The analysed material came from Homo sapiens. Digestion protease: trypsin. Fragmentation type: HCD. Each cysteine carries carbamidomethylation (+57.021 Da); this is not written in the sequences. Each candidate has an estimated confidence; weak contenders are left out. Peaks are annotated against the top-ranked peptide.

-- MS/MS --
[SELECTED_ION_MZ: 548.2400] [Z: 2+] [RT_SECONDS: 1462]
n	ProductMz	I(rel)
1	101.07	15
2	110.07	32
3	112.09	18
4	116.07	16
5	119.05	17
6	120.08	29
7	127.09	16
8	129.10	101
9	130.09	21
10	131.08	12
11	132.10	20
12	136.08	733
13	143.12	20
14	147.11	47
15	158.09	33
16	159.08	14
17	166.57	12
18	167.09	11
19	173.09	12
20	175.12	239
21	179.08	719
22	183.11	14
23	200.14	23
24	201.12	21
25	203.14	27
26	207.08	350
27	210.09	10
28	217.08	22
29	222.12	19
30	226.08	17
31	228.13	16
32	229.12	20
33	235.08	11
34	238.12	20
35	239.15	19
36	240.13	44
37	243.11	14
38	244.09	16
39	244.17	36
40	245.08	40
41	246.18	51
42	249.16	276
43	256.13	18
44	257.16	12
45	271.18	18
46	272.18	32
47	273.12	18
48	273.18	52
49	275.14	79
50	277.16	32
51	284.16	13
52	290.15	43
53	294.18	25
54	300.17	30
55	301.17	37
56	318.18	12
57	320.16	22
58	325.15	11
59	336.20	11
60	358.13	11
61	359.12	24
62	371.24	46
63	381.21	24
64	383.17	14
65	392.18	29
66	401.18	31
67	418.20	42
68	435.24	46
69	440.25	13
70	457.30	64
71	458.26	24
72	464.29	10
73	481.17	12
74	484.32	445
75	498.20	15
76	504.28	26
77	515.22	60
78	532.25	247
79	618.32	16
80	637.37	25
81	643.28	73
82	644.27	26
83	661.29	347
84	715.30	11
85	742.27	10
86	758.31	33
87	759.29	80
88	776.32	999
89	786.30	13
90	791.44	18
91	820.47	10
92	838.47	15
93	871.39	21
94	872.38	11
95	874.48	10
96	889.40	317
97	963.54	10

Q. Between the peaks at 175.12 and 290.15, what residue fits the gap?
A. Gap: 115.03 | Match: aspartate (D) | Residue mass: 115.03

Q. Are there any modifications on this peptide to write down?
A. The answer is yes: carbamylation on the N-terminus.

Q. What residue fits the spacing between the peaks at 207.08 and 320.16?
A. Subtraction gives 113.08, which matches the residue mass of leucine or isoleucine (L/I) (113.08).

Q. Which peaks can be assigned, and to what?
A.
m/z 101.07: imm. Q
m/z 112.09: imm. R-NH3
m/z 136.08: imm. Y
m/z 158.09: y1-NH3+
m/z 175.12: y1+
m/z 179.08: a1+
m/z 201.12: int. ID-CO
m/z 207.08: b1+
m/z 217.08: int. DE-CO
m/z 226.08: int. EN-H2O
m/z 229.12: int. ID
m/z 243.11: int. NQ
m/z 244.09: int. EN
m/z 245.08: int. DE
m/z 273.12: y2-NH3+
m/z 290.15: y2+
m/z 320.16: b2+
m/z 358.13: int. NQD
m/z 359.12: int. DEN
m/z 401.18: y3-NH3+
m/z 418.20: y3+
m/z 515.22: y4-NH3+
m/z 532.25: y4+
m/z 643.28: y5-H2O+
m/z 644.27: y5-NH3+
m/z 661.29: y5+
m/z 758.31: y6-H2O+
m/z 759.29: y6-NH3+
m/z 776.32: y6+
m/z 871.39: y7-H2O+
m/z 872.38: y7-NH3+
m/z 889.40: y7+

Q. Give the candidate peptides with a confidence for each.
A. {"[+43.0058]-YIDENQDR": 0.99}

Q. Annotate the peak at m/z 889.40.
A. The ion observed at m/z 889.40 is y7+. It represents the last 7 residues (IDENQDR), charge 1+.

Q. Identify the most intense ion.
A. m/z 776.32 = y6+; the last 6 residues (DENQDR), charge 1+.

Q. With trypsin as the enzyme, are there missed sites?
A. Count: 0.